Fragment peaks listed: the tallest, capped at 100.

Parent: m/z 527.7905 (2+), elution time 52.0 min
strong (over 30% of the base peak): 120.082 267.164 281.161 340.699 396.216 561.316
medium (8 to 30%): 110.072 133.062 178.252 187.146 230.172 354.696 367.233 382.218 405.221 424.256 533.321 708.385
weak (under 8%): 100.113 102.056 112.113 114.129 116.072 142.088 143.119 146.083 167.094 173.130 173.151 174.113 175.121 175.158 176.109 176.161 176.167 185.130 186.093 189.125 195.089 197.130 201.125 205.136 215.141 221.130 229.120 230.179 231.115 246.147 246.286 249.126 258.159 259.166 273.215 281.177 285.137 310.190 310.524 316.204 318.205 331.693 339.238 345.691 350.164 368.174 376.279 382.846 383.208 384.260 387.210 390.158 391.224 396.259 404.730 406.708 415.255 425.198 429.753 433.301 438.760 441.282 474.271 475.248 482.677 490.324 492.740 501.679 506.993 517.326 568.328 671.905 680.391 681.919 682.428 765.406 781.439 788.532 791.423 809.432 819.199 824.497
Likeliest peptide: [TMT6plex]-HGHFTIN (confidence 95%)
Backbone bonds with an ion: 6 of 6 | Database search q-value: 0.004 | Source protein: Small ribosomal subunit protein uS4 (rpsD, B8G1Z3) | Organism: Desulfitobacterium hafniense | Termini: one end was not made by the enzyme
Fragment ions:
ion	m/z
y1	133.062
y2	246.147
b1	367.233
b2	424.256
b3	561.316
b4	708.385
b4++	354.696
b5	809.432
b5++	405.221
y2-NH3	229.120
b4-H2O++	345.691
b5-H2O	791.423
b5-H2O++	396.216
a1	339.238
a2	396.259
a3	533.321
a4	680.391
a5	781.439
internal GH-CO	167.094
internal TI-CO	187.146
internal GH	195.089
internal TI-H2O	197.130
internal TI	215.141
internal FT-CO	221.130
internal FT-H2O	231.115
internal FT	249.126
internal HF	285.137
immonium H	110.072
immonium F	120.082
cleaved tag	230.172

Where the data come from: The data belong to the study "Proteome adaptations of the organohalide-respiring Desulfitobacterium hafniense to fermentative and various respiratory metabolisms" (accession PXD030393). Organism of origin: Desulfitobacterium hafniense DCB-2. Conditions of this sample: strain: DCB-2; material: cells; extract: OFF-Gel peptide fraction; fraction: 11. Digest: trypsin. Spectra from Orbitrap Fusion Lumos, fragmentation method HCD.